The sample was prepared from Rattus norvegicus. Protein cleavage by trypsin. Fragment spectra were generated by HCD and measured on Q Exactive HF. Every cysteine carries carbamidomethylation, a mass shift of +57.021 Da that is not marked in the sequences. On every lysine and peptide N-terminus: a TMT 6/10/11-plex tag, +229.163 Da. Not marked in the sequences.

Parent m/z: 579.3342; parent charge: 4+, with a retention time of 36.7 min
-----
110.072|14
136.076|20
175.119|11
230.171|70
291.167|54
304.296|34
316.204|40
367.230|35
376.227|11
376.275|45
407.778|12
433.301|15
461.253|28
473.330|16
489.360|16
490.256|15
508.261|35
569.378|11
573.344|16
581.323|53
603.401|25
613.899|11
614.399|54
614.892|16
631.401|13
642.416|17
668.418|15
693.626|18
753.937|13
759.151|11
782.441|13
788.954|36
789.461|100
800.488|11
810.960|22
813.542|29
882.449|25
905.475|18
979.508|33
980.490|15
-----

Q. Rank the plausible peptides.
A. HVDLGGGLKPPGYYVQR, 99%

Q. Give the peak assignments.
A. 175.119 = y(1), 882.449 = y(7), 979.508 = y(8), 490.256 = y(8)²⁺, 753.937 = y(11)²⁺, 782.441 = y(12)²⁺, 810.960 = y(13)²⁺, 367.230 = b(1), 581.323 = b(3), 291.167 = b(3)²⁺, 668.418 = b(9)²⁺, 110.072 = imm H, 136.076 = imm Y, 230.171 = whole tag

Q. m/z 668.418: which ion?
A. The peak at m/z 668.418 is assigned to b(9)²⁺, which represents the first 9 residues (HVDLGGGLK), charge 2+.

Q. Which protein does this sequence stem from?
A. E3 ubiquitin-protein ligase (Hectd1, D3ZLS5), residues 2206 to 2222 (not unique: other genes encoding it, 1).

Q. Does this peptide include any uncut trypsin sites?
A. No, none.